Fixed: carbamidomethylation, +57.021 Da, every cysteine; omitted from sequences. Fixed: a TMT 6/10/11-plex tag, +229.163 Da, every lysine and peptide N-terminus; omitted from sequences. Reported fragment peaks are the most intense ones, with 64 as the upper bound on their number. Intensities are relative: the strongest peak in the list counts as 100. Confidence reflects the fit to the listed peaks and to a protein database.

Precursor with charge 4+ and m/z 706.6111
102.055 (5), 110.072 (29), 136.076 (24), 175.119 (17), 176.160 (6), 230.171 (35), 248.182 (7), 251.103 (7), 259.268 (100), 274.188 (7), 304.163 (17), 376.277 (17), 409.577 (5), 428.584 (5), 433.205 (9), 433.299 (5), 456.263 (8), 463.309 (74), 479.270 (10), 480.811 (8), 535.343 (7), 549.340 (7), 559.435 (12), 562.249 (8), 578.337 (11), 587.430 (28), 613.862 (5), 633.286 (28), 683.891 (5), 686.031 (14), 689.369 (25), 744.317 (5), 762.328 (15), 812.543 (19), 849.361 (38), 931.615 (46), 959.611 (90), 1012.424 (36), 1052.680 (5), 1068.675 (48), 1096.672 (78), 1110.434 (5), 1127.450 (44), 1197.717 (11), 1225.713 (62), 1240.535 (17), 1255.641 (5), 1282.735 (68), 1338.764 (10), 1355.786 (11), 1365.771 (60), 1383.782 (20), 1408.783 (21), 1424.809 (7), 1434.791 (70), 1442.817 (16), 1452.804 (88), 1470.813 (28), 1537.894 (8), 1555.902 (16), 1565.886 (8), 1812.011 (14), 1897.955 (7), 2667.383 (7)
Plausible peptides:
1. KPAGFHEGTSIIDYSEAEEER, probability 99%
Modifications: only the fixed ones
Chemical formula: C118[13C]8H193N29[15N]2O42
Calculated mass: 2822.4128 Da
Mass error: +0.9 ppm
Explained intensity: 68%
Taxon: Bacillus subtilis
Observed mass: 2822.415 Da
Order not shown by the fragments: P2-G4
Identified fragments:
175.119 → y1
304.163 → y2
433.205 → y3
562.249 → y4
633.286 → y5
762.328 → y6
849.361 → y7
1012.424 → y8
1127.450 → y9
1240.535 → y10
587.430 → b1
812.543 → b4
959.611 → b5
1096.672 → b6
1225.713 → b7
1282.735 → b8
1383.782 → b9
1470.813 → b10
1812.011 → b13
744.317 → y6-H2O
1110.434 → y9-NH3
1365.771 → b9-H2O
1452.804 → b10-H2O
1565.886 → b11-H2O
559.435 → a1
931.615 → a5
1068.675 → a6
1197.717 → a7
1355.786 → a9
1442.817 → a10
251.103 → internal-YS
102.055 → imm. E
110.072 → imm. H
136.076 → imm. Y
230.171 → intact tag

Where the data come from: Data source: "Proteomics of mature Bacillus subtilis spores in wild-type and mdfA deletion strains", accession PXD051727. Sample from Bacillus subtilis PY79. Sample details: strain: PY79; material: mature spores; extract: high pH reversed-phase peptide fraction; fraction: 3. Digestion enzyme: trypsin. The mass spectrometer was Orbitrap Fusion.